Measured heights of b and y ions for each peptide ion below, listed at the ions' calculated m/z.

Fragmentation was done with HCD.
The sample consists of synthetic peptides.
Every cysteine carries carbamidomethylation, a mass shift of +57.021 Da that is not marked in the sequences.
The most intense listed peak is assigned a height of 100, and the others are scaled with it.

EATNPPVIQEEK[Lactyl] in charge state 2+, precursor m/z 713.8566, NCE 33
201.087 / 15 <b2>
302.135 / 6 <b3>
416.178 / 2 <b4>
457.745 / 9 <y7^2>
477.219 / 10 <y3>
506.271 / 58 <y8^2>
513.230 / 2 <b5>
605.278 / 8 <y4>
718.362 / 15 <y5>
817.430 / 5 <y6>
914.483 / 47 <y7>
1011.536 / 100 <y8>
1125.579 / 7 <y9>
1226.626 / 2 <y10>

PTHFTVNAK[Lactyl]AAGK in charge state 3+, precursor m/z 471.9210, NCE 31
147.113 / 39 <y1>
173.608 / 1 <y4^2>
199.108 / 8 <b2>
204.134 / 50 <y2>
242.121 / 6 <b4^2>
273.666 / 6 <y5^2>
275.171 / 45 <y3>
292.645 / 46 <b5^2>
309.184 / 11 <y6^2>
336.167 / 29 <b3>
346.208 / 100 <y4>
399.201 / 24 <b7^2>
415.740 / 3 <y8^2>
434.719 / 5 <b8^2>
483.235 / 20 <b4>
539.798 / 3 <y10^2>
546.325 / 61 <y5>
570.296 / 2 <b10^2>
584.283 / 45 <b5>
608.328 / 2 <y11^2>
617.362 / 63 <y6>
634.325 / 2 <b12^2>
683.351 / 17 <b6>
731.405 / 59 <y7>
797.394 / 9 <b7>
830.473 / 9 <y8>
868.431 / 29 <b8>
931.521 / 3 <y9>
1068.547 / 1 <b9>
1078.589 / 2 <y10>

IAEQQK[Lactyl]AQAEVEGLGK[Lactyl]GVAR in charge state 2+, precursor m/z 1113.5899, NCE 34
175.119 / 38 <y1>
185.128 / 12 <b2>
246.156 / 14 <y2>
314.171 / 9 <b3>
402.246 / 32 <y4>
442.230 / 16 <b4>
570.288 / 15 <b5>
602.362 / 13 <y5>
659.383 / 57 <y6>
770.404 / 13 <b6>
772.468 / 10 <y7>
829.489 / 70 <y8>
958.532 / 46 <y9>
1057.600 / 52 <y10>
1186.643 / 58 <y11>
1257.680 / 76 <y12>
1385.738 / 71 <y13>
1456.775 / 100 <y14>
1656.891 / 36 <y15>
1784.950 / 11 <y16>

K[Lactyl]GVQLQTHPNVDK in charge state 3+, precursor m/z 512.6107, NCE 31
147.113 / 58 <y1>
179.110 / 1 <b3^2>
238.129 / 1 <y4^2>
243.140 / 3 <b4^2>
258.145 / 55 <b2>
262.140 / 30 <y2>
286.656 / 5 <y5^2>
299.682 / 1 <b5^2>
355.185 / 9 <y6^2>
357.213 / 65 <b3>
361.208 / 9 <y3>
405.709 / 6 <y7^2>
414.235 / 2 <b7^2>
469.738 / 7 <y8^2>
475.251 / 10 <y4>
482.764 / 4 <b8^2>
485.272 / 23 <b4>
526.280 / 18 <y9^2>
572.304 / 100 <y5>
588.312 / 9 <b10^2>
590.309 / 25 <y10^2>
598.356 / 9 <b5>
637.846 / 2 <b11^2>
639.844 / 17 <y11^2>
668.354 / 44 <y12^2>
695.360 / 10 <b12^2>
709.363 / 16 <y6>
726.414 / 3 <b6>
810.410 / 30 <y7>
827.462 / 3 <b7>
938.469 / 17 <y8>
964.521 / 3 <b8>
1051.553 / 19 <y9>
1175.617 / 1 <b10>
1179.612 / 3 <y10>